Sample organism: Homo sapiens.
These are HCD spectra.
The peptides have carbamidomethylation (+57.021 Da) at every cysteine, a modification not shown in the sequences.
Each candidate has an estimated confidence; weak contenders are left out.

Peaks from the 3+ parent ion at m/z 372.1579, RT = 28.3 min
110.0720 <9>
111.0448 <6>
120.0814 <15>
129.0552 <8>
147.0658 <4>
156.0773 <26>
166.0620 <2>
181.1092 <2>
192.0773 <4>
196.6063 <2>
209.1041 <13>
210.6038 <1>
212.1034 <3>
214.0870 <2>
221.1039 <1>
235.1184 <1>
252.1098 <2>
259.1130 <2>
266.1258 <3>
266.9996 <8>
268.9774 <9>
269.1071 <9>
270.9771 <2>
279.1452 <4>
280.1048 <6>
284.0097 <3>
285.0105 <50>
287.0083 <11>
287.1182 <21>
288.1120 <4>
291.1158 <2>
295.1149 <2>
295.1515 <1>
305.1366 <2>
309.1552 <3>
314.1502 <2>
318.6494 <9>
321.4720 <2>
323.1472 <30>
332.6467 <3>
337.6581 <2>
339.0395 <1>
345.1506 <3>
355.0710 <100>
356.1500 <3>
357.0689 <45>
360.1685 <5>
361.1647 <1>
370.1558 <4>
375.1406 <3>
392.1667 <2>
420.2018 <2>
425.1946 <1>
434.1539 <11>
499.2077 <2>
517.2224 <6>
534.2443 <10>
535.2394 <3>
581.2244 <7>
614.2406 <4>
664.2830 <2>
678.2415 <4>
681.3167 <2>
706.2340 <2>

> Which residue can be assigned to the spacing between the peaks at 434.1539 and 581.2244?
Here the gap is 147.0705, a match for phenylalanine (F) with its residue mass of 147.0684.

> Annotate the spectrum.
  156.0773 y1 +H
  287.1182 y2 +M
  434.1539 y3 +M(+15.99)
  581.2244 y4 +F
  291.1158 y4^2
  209.1041 b2 +AH
  266.1258 b3 +G
  323.1472 b4 +G
  420.2018 b5 +P
  210.6038 b5^2
  534.2443 b6 +N
  681.3167 b7 +F
  269.1071 y2-H2O
  370.1558 y3-CH4SO
  678.2415 y5-NH3
  305.1366 b4-H2O
  517.2224 b6-NH3
  259.1130 b6-NH3^2
  664.2830 b7-NH3
  332.6467 b7-NH3^2
  181.1092 a2
  295.1515 a4
  212.1034 int. GGP
  252.1098 int. HGG
  110.0720 immonium H
  120.0814 immonium F

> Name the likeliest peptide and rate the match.
1. AHGGPNFM(+15.99)MH	99%

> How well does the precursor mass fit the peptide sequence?
Theory gives m/z 372.1567; the error is then +3.1 ppm.

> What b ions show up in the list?
b2, b3, b4, b5, b6 and b7.